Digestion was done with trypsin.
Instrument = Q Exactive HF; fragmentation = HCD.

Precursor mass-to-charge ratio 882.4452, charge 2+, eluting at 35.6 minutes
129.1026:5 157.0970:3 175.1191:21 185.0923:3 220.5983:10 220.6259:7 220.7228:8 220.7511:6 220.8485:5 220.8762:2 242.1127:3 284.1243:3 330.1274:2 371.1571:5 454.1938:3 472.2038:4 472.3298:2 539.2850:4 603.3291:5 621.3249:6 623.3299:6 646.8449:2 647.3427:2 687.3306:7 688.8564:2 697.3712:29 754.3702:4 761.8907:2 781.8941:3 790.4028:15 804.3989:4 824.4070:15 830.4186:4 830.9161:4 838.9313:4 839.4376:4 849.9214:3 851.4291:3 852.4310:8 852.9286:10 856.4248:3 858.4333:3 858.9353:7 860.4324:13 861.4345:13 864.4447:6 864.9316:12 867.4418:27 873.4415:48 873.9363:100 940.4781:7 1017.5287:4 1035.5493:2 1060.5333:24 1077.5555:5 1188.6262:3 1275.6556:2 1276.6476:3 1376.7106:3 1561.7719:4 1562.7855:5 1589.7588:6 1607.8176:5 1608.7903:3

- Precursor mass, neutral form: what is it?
  The calculation (m/z − 1.00728) × 2 returns 1762.876 Da.

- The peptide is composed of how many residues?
  Residue count: 17.

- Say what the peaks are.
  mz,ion
873.9363,precursor-NH3++
873.4415,precursor-H2O++
697.3712,y13++
1060.5333,y10-NH3
175.1191,y1
824.4070,y8
790.4028,y15++
940.4781,b9
687.3306,b7
1589.7588,b16
1562.7855,y15-NH3
371.1571,b4
603.3291,y11++
1077.5555,y10
839.4376,y16++ M+1
830.9161,y16-NH3++ M+1
539.2850,y10++
472.2038,b5
1561.7719,y15-H2O
830.4186,y16-NH3++
838.9313,y16++
284.1243,int. PGE
1376.7106,y13-NH3
454.1938,b5-H2O
781.8941,y15-NH3++
242.1127,b3
157.0970,a2
185.0923,b2
1188.6262,y11-NH3
1275.6556,y12-NH3
688.8564,y13-NH3++
647.3427,y12++ M+1
761.8907,y14++
646.8449,y12++

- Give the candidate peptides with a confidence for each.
  SPGETSKPRPFAGGGYR 0.99

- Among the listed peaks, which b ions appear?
  b2, b3, b4, b5, b7, b9 and b16.

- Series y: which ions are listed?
  y1, y8, y10, y11, y12, y13, y14, y15 and y16.

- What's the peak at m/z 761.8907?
  The peak at m/z 761.8907 belongs to y14++, i.e. the last 14 residues (ETSKPRPFAGGGYR), charge 2+.

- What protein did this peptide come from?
  NSFL1 cofactor p47 (NSFL1C, Q9UNZ2), residues 140 to 156.